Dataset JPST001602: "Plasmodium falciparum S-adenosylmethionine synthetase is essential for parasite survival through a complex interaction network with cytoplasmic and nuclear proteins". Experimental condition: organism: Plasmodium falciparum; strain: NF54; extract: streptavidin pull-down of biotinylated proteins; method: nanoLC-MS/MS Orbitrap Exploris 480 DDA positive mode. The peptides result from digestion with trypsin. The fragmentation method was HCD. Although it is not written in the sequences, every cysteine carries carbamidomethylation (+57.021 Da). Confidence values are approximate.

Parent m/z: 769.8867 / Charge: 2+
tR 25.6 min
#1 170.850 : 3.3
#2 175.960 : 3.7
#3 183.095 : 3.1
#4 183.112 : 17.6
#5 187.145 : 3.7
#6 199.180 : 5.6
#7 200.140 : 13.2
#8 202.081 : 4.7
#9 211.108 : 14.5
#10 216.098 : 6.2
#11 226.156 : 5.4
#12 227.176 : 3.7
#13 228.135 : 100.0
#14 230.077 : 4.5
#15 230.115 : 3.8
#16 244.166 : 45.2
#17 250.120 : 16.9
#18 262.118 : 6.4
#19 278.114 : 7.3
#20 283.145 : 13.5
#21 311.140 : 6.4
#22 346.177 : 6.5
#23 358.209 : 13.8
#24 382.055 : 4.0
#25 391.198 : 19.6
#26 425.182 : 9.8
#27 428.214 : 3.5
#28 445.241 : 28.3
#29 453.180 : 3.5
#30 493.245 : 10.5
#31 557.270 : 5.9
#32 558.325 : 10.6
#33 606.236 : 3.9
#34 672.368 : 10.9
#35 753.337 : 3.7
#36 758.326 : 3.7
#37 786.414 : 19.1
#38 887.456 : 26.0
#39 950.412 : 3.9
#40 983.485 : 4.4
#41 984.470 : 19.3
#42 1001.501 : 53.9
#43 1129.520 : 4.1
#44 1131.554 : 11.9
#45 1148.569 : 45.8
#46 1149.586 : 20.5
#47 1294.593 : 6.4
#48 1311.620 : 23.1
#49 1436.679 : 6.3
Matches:
1. INYFNTNNISNPK	high
Precursor mass error: +4.1 ppm
Intensity explained: 77%
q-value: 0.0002
Stretches of unproven order: I1-N2, P12-K13
Fragment ions: 244.166 [y(2)], 358.209 [y(3)], 445.241 [y(4)], 558.325 [y(5)], 672.368 [y(6)], 786.414 [y(7)], 887.456 [y(8)], 1001.501 [y(9)], 1148.569 [y(10)], 228.135 [b(2)], 391.198 [b(3)], 226.156 [y(2)-H2O], 428.214 [y(4)-NH3], 983.485 [y(9)-H2O], 984.470 [y(9)-NH3], 1131.554 [y(10)-NH3], 211.108 [b(2)-NH3], 200.140 [a(2)], 202.081 [internal-SN], 216.098 [internal-NT], 250.120 [internal-NY-CO], 262.118 [internal-FN], 278.114 [internal-NY], 283.145 [internal-YF-CO], 311.140 [internal-YF], 425.182 [internal-NYF]